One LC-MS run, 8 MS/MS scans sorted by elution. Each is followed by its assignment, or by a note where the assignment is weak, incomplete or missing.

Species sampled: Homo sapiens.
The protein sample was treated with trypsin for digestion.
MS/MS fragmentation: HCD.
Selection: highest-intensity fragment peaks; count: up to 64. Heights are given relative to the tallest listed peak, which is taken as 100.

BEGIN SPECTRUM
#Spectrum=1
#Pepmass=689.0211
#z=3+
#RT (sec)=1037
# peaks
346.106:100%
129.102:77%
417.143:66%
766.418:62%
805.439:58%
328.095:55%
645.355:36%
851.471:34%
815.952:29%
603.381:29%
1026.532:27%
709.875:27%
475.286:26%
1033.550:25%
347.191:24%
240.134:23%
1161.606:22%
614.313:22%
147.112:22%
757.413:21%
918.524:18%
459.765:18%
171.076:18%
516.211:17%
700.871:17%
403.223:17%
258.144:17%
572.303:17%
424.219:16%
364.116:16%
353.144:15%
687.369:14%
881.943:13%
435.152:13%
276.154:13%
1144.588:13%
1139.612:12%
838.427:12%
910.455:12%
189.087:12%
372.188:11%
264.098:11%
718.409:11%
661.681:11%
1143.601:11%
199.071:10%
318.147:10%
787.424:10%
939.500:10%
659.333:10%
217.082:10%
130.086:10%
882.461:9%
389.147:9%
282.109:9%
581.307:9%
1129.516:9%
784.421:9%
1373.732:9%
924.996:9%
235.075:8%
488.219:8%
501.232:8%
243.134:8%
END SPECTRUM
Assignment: ESM(ox)AVLEKQDISDKKAEK
Confidence in the match: 99%
Could also be: none close
Theoretical neutral mass: 2064.0409 Da | Cleavages seen: 16 of 17 | Stretches of unproven order: E1-S2
Fragment ions: {"129.102": "y1-H2O", "130.086": "y1-NH3", "147.112": "y1", "189.087": "a2", "199.071": "b2-H2O", "217.082": "b2", "235.075": "internal-SM(ox)", "243.134": "internal-LE", "258.144": "y2-H2O", "276.154": "y2", "318.147": "internal-M(ox)AV", "346.106": "b3-H2O", "347.191": "y3", "364.116": "b3", "372.188": "internal-KQD", "403.223": "y7++", "417.143": "b4-H2O", "435.152": "b4", "459.765": "y8++", "475.286": "y4", "501.232": "internal-EKQD", "516.211": "b5-H2O", "572.303": "y10-H2O++", "581.307": "y10++", "603.381": "y5", "645.355": "y11++", "700.871": "y12-H2O++", "709.875": "y12++", "718.409": "y6", "757.413": "y13-H2O++", "766.418": "y13++", "787.424": "y7-H2O", "805.439": "y7", "815.952": "y14++", "851.471": "y15++", "918.524": "y8", "924.996": "y16++", "1033.550": "y9", "1129.516": "b10-H2O", "1143.601": "y10-H2O", "1144.588": "y10-NH3", "1161.606": "y10"}

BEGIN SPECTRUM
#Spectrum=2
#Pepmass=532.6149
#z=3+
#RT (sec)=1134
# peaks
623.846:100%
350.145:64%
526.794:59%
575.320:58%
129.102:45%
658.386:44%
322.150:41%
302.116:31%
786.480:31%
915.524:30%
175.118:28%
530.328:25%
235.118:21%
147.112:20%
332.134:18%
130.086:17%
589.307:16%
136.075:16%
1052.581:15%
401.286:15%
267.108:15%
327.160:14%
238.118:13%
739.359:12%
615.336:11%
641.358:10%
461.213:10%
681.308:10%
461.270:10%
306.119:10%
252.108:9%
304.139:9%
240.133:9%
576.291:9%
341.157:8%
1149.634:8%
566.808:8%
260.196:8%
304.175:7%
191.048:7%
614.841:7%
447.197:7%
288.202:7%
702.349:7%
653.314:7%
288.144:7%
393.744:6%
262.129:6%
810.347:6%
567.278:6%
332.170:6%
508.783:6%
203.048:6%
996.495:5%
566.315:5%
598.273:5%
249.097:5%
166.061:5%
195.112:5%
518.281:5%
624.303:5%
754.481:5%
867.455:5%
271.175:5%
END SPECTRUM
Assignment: (pyro)-QTHPPHEKQELLR
Confidence in the match: 99%
Could also be: none close
Theoretical neutral mass: 1594.8216 Da | Cleavages seen: 10 of 12 | Stretches of unproven order: Q1-H3
Fragment ions: {"175.118": "y1", "195.112": "internal-PP", "235.118": "internal-HP", "249.097": "internal-HE-H2O", "267.108": "internal-HE", "271.175": "y2-NH3", "288.202": "y2", "322.150": "a3", "332.134": "b3-H2O", "332.170": "internal-HPP", "341.157": "b6++", "350.145": "b3", "393.744": "y6++", "401.286": "y3", "447.197": "b4", "461.213": "b8-NH3++", "518.281": "y8-NH3++", "526.794": "y8++", "530.328": "y4", "566.315": "y9-H2O++", "566.808": "y9-NH3++", "575.320": "y9++", "589.307": "internal-PPHEK", "598.273": "b10++", "614.841": "y10-H2O++", "615.336": "y10-NH3++", "623.846": "y10++", "641.358": "y5-NH3", "653.314": "a6", "658.386": "y5", "681.308": "b6", "702.349": "b12-H2O++", "786.480": "y6", "810.347": "b7", "915.524": "y7", "1052.581": "y8", "1149.634": "y9"}

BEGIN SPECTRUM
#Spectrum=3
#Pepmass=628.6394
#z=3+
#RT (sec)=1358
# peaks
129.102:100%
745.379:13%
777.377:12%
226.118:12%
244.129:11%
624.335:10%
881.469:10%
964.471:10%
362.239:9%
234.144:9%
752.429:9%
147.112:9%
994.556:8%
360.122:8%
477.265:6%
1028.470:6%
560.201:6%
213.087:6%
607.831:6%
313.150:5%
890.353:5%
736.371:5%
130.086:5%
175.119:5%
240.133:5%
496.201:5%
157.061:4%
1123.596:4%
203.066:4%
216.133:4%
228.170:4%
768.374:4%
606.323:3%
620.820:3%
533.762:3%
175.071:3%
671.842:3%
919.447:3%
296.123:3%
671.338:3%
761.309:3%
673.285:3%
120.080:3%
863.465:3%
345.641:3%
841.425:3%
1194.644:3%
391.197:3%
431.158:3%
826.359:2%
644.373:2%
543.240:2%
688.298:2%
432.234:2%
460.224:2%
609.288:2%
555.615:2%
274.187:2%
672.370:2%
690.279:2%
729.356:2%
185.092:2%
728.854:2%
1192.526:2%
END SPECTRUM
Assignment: SDKPDM(ox)AEIEKFDKSK
Confidence in the match: 99%
Could also be: none close
Theoretical neutral mass: 1882.8982 Da | Cleavages seen: 14 of 15 | Stretches of unproven order: S1-D2
Fragment ions: {"120.080": "Imm-F", "129.102": "y1-H2O", "130.086": "y1-NH3", "147.112": "y1", "175.071": "a2", "203.066": "b2", "216.133": "y2-H2O", "234.144": "y2", "313.150": "b3-H2O", "345.641": "b6++", "360.122": "internal-PDM(ox)", "362.239": "y3", "391.197": "internal-KFD", "431.158": "internal-PDM(ox)A", "432.234": "y7-H2O++", "477.265": "y4", "543.240": "b5", "560.201": "internal-PDM(ox)AE", "606.323": "y5-H2O", "624.335": "y5", "671.338": "y11++", "671.842": "y11++ 13C", "673.285": "internal-PDM(ox)AEI", "690.279": "b6", "728.854": "y12++", "729.356": "y12++ 13C", "745.379": "y13-CH4SO++", "752.429": "y6", "761.309": "b7", "768.374": "y13-H2O++", "777.377": "y13++", "826.359": "b8-CH4SO", "841.425": "y14++", "863.465": "y7-H2O", "881.469": "y7", "890.353": "b8", "994.556": "y8", "1123.596": "y9", "1194.644": "y10"}

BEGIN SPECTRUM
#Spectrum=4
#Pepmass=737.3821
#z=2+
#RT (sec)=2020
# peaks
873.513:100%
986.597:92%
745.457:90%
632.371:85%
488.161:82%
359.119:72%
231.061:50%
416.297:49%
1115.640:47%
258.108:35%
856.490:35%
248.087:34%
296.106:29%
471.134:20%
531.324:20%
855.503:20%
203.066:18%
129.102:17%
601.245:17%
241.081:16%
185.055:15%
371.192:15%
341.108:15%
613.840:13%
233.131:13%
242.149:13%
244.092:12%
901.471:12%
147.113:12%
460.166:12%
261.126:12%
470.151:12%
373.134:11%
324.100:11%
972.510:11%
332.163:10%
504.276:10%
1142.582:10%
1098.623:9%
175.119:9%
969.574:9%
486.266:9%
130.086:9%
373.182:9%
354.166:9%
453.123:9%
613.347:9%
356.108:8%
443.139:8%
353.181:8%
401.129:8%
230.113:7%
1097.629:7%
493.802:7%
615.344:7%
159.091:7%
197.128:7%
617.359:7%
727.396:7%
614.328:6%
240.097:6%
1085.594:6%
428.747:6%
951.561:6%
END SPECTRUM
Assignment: DDQELQITDRIK
Confidence in the match: 99%
Could also be: none close
Theoretical neutral mass: 1472.7471 Da | Cleavages seen: 9 of 11 | Stretches of unproven order: R10-I11
Fragment ions: {"129.102": "y1-H2O", "130.086": "y1-NH3", "147.113": "y1", "203.066": "a2", "230.113": "internal-QE-CO", "231.061": "b2", "240.097": "internal-QE-H2O", "242.149": "internal-LQ", "244.092": "internal-DQ", "258.108": "internal-QE", "341.108": "b3-H2O", "353.181": "internal-QEL-H2O", "359.119": "b3", "371.192": "internal-QEL", "373.134": "internal-DQE", "373.182": "internal-TDR", "416.297": "y3", "428.747": "y7-NH3++", "460.166": "a4", "470.151": "b4-H2O", "471.134": "b4-NH3", "486.266": "internal-ITDR", "488.161": "b4", "493.802": "y8++", "531.324": "y4", "601.245": "b5", "613.347": "y10-H2O++", "613.840": "y10-NH3++", "615.344": "y5-NH3", "632.371": "y5", "745.457": "y6", "855.503": "y7-H2O", "856.490": "y7-NH3", "873.513": "y7", "969.574": "y8-NH3", "986.597": "y8", "1097.629": "y9-H2O", "1098.623": "y9-NH3", "1115.640": "y9"}

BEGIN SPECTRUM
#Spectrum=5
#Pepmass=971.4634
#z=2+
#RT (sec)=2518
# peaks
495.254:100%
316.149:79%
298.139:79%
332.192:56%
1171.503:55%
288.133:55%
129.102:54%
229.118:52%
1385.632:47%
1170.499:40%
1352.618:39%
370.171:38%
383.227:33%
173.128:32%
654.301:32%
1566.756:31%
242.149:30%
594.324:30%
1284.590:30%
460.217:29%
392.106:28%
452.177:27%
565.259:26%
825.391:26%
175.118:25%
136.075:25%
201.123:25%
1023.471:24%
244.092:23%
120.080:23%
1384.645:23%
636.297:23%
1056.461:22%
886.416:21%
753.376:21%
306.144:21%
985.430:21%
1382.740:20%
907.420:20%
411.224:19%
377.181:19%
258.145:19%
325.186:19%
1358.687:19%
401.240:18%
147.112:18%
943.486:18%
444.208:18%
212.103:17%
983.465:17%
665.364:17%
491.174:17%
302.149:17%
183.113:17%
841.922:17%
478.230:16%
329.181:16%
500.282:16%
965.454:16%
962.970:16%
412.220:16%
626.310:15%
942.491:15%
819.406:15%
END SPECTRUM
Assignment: LDSLQTLNAC(cam)C(cam)AVYGQK picked at isotope +1
Confidence in the match: 55%
Could also be: LDSLQTLN(deam)AC(cam)C(cam)AVYGQK, probability 30%; none of these, probability 15%
The 1 Da shift has two readings: isotope or deamidation.
Fragment ions, taking the likeliest candidate: {"129.102": "y1-H2O", "136.075": "Imm-Y", "147.112": "y1", "201.123": "a2", "229.118": "b2", "258.145": "y2-NH3", "298.139": "b3-H2O", "316.149": "b3", "329.181": "internal-SLQ", "332.192": "y3", "392.106": "internal-AC(cam)C(cam)", "411.224": "b4-H2O", "444.208": "internal-DSLQ", "478.230": "y4-NH3", "491.174": "internal-C(cam)C(cam)AV", "495.254": "y4", "594.324": "y5", "665.364": "y6", "825.391": "y7", "985.430": "y8", "1056.461": "y9", "1170.499": "y10", "1171.503": "y10 13C", "1384.645": "y12"}

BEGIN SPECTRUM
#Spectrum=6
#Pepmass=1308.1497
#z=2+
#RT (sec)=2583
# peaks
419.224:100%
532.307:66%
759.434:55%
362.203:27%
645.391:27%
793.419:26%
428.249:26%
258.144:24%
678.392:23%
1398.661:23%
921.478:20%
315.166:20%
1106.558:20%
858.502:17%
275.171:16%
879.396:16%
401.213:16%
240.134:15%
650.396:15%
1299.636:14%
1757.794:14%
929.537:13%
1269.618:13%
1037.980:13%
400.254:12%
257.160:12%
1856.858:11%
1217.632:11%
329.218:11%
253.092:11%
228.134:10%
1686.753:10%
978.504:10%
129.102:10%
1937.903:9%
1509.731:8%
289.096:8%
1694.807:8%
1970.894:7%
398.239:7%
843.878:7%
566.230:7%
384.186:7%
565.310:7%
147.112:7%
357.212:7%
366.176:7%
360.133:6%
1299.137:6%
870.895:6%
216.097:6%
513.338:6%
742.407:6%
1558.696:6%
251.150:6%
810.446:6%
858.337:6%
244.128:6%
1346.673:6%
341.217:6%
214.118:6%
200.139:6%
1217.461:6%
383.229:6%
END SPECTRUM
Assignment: ISGVALHDQGQYEC(cam)QAVNIIGSQK
Confidence in the match: 99%
Could also be: none close
Theoretical neutral mass: 2614.2809 Da | Cleavages seen: 21 of 23 | Stretches of unproven order: I1-G3
Fragment ions: {"129.102": "y1-H2O", "147.112": "y1", "200.139": "internal-NI-CO", "214.118": "internal-VN", "216.097": "internal-SQ", "228.134": "internal-NI", "240.134": "b3-H2O", "244.128": "internal-SGV", "251.150": "internal-LH", "253.092": "internal-HD", "257.160": "y2-H2O", "258.144": "b3", "275.171": "y2", "289.096": "internal-C(cam)Q", "315.166": "internal-SGVA", "329.218": "a4", "341.217": "internal-NII", "357.212": "b4", "360.133": "internal-C(cam)QA", "362.203": "y3", "366.176": "internal-LHD", "398.239": "internal-AVNI", "400.254": "a5", "401.213": "y4-H2O", "419.224": "y4", "428.249": "b5", "532.307": "y5", "645.391": "y6", "650.396": "a7", "678.392": "b7", "742.407": "y7-NH3", "759.434": "y7", "793.419": "b8", "843.878": "b15++", "858.502": "y8", "879.396": "b16++", "921.478": "b9", "929.537": "y9", "978.504": "b10", "1037.980": "y18++", "1106.558": "b11", "1217.632": "y11", "1269.618": "b12", "1299.137": "p-H2O++", "1299.636": "p-NH3++", "1346.673": "y12", "1398.661": "b13", "1509.731": "y13", "1558.696": "b14", "1686.753": "b15", "1694.807": "y15", "1757.794": "b16", "1856.858": "b17", "1937.903": "y17", "1970.894": "b18"}

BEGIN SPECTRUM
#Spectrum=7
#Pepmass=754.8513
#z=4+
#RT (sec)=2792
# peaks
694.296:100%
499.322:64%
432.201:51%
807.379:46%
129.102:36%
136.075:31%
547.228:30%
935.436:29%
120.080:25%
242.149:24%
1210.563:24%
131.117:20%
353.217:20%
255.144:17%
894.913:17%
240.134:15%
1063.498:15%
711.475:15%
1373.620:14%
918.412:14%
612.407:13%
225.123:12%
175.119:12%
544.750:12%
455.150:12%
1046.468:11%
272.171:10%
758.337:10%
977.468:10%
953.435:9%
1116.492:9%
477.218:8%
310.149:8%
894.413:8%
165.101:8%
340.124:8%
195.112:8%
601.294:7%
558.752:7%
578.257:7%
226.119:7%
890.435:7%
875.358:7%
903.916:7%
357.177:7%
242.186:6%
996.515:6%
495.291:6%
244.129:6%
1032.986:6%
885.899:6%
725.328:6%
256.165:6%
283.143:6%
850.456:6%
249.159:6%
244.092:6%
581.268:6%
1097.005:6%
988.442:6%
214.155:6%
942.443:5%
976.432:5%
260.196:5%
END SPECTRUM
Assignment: LQDSHDKEYINGDKYFQQIFDC(cam)PR
Confidence in the match: 99%
Could also be: none close
Theoretical neutral mass: 3015.3821 Da | Cleavages seen: 18 of 23 | Stretches of unproven order: L1-Q2, S4-H5, D6-K7, N11-D13
Fragment ions: {"120.080": "Imm-F", "136.075": "Imm-Y", "175.119": "y1", "214.155": "a2", "225.123": "b2-NH3", "242.149": "b2", "244.092": "internal-QD", "244.129": "internal-DK", "255.144": "y2-NH3", "272.171": "y2", "340.124": "internal-DSH", "357.177": "b3", "432.201": "y3", "455.150": "internal-DSHD", "477.218": "b8++", "547.228": "y4", "558.752": "b9++", "581.268": "b5", "694.296": "y5", "758.337": "b13++", "807.379": "y6", "885.899": "y14-NH3++", "894.413": "y14++", "894.913": "b15-H2O++", "903.916": "b15++", "918.412": "y7-NH3", "935.436": "y7", "942.443": "y15-NH3++", "953.435": "b8", "1046.468": "y8-NH3", "1063.498": "y8", "1097.005": "y17++", "1116.492": "b9", "1210.563": "y9", "1373.620": "y10"}

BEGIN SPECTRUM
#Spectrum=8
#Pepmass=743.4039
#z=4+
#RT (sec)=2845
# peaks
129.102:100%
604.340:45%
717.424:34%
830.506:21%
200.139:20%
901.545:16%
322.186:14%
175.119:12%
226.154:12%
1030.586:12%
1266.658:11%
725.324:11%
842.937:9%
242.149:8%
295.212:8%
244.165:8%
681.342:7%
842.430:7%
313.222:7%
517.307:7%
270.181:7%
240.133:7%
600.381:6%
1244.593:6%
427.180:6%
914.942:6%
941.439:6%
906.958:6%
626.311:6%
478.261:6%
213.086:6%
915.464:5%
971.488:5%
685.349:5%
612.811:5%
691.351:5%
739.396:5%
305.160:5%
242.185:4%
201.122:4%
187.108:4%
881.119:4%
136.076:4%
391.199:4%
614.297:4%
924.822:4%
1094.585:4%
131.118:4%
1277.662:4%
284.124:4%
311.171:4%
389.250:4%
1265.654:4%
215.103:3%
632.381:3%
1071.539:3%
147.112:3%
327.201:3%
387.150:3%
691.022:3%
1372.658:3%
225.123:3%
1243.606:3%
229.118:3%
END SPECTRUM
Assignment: AKLQTENGELSRQLDEKEALISQLTR
Confidence in the match: 99%
Could also be: none close
Theoretical neutral mass: 2969.5782 Da | Cleavages seen: 13 of 25 | Stretches of unproven order: A1-K2, T5-G8, E9-E16, L24-T25
Fragment ions: {"175.119": "y1", "200.139": "b2", "295.212": "b3-H2O", "313.222": "b3", "389.250": "y3", "517.307": "y4", "604.340": "y5", "717.424": "y6", "830.506": "y7", "842.430": "b8", "901.545": "y8", "906.958": "b16++", "1030.586": "y9", "1265.654": "y22++"}